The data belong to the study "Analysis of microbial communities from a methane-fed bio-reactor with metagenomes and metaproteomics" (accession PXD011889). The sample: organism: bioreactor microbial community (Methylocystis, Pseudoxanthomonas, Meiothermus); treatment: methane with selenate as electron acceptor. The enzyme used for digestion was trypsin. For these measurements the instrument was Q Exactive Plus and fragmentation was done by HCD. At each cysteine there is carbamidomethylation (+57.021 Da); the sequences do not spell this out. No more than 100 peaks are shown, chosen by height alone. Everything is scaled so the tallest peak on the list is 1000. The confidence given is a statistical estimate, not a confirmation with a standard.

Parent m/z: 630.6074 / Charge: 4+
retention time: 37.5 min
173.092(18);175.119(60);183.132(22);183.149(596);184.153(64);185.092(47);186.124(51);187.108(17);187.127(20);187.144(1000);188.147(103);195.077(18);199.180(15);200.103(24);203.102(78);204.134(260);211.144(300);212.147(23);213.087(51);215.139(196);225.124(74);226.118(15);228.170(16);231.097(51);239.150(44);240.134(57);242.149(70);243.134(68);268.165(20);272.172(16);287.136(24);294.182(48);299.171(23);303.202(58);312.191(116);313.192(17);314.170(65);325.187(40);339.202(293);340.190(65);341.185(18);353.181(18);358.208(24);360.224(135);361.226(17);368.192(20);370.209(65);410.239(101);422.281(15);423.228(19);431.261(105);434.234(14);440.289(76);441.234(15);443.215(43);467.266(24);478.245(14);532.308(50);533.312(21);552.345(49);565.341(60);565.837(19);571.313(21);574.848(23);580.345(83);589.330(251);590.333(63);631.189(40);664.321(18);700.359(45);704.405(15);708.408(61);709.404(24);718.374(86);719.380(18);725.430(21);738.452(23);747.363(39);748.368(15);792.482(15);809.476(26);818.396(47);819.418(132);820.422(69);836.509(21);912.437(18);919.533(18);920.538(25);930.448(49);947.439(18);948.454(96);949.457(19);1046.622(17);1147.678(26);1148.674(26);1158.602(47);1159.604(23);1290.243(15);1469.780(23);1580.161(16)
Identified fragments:
y2 +GK	204.134
y3 +V	303.202
y4 +G	360.224
y5 +A	431.261
y6 +T	532.308
y7 +G	589.330
y8 +E	718.374
y9 +T	819.418
y10 +E	948.454
y12 +PI	1158.602
y15 +PLT	1469.780
b2 +TI	215.139
b3 +P	312.191
b11	1147.678
y2-18	186.124
y2-17	187.108
y7-18	571.313
y8-18	700.359
y10-18	930.448
b3-18	294.182
b11-18(2+)	565.341
a2	187.144
internal-TA	173.092
internal-IP-28	183.149
internal-QA	200.103
internal-ET-28	203.102
internal-IP	211.144
internal-ET-18	213.087
internal-IE-18	225.124
internal-ET	231.097
internal-LQ	242.149
internal-IE	243.134
internal-GTAG	287.136
internal-GLQ	299.171
internal-PLQ	339.202
internal-LQAG	370.209
internal-PLQA	410.239
internal-KPLT	440.289
internal-TPIE	441.234
internal-PLQAGL	580.345
internal-IP-28 iso1	184.153
a2 iso1	188.147
internal-IP iso1	212.147
b3 iso1	313.192
y4 iso1	361.226
y6 iso1	533.312
y7 iso1	590.333
y8 iso1	719.380
y9 iso1	820.422
y10 iso1	949.457
b11 iso1	1148.674
y12 iso1	1159.604
Leading candidate: TIPLQAGLQKPLTPIETEGTAGVGK (99%)
Modifications: none
Elemental formula: C112H191N29O36
Theoretical neutral mass: 2518.4007 Da
Mass error: -0.1 ppm
Share of listed intensity explained: 80%
Bonds covered: 14 of 24